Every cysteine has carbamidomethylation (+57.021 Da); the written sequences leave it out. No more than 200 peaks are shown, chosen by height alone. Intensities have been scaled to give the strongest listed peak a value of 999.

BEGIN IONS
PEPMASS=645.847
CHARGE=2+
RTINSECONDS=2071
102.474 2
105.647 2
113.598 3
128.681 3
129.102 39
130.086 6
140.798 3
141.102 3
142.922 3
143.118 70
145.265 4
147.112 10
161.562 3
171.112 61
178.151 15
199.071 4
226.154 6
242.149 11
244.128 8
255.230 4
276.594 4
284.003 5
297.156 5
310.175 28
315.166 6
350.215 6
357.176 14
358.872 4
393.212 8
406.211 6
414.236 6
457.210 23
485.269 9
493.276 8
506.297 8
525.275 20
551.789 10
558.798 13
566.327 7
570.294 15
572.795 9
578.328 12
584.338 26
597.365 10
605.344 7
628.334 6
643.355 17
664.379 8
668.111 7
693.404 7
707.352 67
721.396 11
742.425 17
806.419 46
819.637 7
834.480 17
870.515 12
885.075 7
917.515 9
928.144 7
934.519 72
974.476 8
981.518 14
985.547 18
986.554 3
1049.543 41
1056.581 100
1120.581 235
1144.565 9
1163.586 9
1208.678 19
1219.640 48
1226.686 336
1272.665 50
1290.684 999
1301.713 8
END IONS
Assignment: AVADKVHLM[Oxidation]YK
Assignment confidence: 99%
Mods: oxidation on M9
Molecular formula: C58H95N15O16S
Calculated monoisotopic mass: 1289.6802 Da
Cleavages seen: 10 of 10
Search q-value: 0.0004
Protein: E3 ubiquitin/ISG15 ligase TRIM25 (TRIM25, Q14258)
Location: 592-602
Taxon: Homo sapiens
Neutral mass: 1289.679 Da
Residues whose order the peaks leave open: none
Identified fragments: 147.112 y1, 310.175 y2, 457.210 y3, 570.294 y4, 707.352 y5, 806.419 y6, 934.519 y7, 1049.543 y8, 525.275 y8++, 1120.581 y9, 1219.640 y10, 171.112 b2, 242.149 b3, 357.176 b4, 485.269 b5, 584.338 b6, 721.396 b7, 834.480 b8, 981.518 b9, 572.795 b10++, 129.102 y1-H2O, 130.086 y1-NH3, 393.212 y3-CH4SO, 506.297 y4-CH4SO, 643.355 y5-CH4SO, 742.425 y6-CH4SO, 870.515 y7-CH4SO, 985.547 y8-CH4SO, 493.276 y8-CH4SO++, 1056.581 y9-CH4SO, 551.789 y9-H2O++, 566.327 b6-H2O, 917.515 b9-CH4SO, 143.118 a2, 693.404 a7, 1290.684 p, 315.166 internal-ADK, 350.215 internal-VHL, 414.236 internal-VADK, 986.554 y8-CH4SO 13C

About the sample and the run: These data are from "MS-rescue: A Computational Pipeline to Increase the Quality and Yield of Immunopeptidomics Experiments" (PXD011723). The biological material was derived from Homo sapiens. The peptides were measured without protease digestion. Mass spectrometer used: Orbitrap Fusion Lumos.